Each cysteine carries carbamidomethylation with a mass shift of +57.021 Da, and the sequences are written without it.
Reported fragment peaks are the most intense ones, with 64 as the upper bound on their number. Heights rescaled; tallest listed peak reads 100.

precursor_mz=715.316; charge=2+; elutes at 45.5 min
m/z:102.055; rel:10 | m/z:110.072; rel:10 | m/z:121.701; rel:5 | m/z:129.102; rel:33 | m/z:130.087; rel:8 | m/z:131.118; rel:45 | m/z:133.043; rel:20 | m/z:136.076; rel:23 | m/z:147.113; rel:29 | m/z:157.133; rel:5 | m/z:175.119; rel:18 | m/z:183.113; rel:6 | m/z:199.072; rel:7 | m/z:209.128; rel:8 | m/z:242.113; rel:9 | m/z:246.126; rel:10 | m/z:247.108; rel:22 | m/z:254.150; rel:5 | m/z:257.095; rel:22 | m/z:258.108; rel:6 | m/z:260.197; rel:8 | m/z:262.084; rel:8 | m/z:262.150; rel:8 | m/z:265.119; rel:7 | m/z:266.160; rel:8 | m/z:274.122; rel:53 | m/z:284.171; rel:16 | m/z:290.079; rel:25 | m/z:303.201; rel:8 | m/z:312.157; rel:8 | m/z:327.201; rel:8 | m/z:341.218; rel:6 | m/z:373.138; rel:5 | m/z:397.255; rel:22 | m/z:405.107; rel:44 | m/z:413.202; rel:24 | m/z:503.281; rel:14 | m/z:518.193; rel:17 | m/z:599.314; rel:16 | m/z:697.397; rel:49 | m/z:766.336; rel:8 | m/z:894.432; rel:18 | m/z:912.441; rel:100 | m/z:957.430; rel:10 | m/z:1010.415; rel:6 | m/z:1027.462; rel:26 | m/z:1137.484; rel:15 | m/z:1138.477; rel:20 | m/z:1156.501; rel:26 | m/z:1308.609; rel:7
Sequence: ICEDPTDSDLHK [firm]
Mods: only the fixed ones | Intensity explained: 52% | Backbone bonds with an ion: 7 of 11 | Measured neutral mass: 1428.617 Da
Fragment matches:
102.055: imm. E
110.072: imm. H
129.102: y1-H2O
130.087: y1-NH3
133.043: imm. C(cam)
147.113: y1
246.126: a2
266.160: y2-H2O
274.122: b2
284.171: y2
397.255: y3
405.107: internal-CED
518.193: b4
599.314: y5
894.432: y8-H2O
912.441: y8
1027.462: y9
1156.501: y10

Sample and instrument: The biological source of the sample is Mus musculus. Sample conditions: material: whole brain lysate immunoprecipitate; treatment: anti-Gαo IP, GDP; dose: 100 µM nucleotide; extract: gel plug in-gel tryptic digest. The digestion used trypsin. Measurements were performed with Q Exactive Plus as the instrument.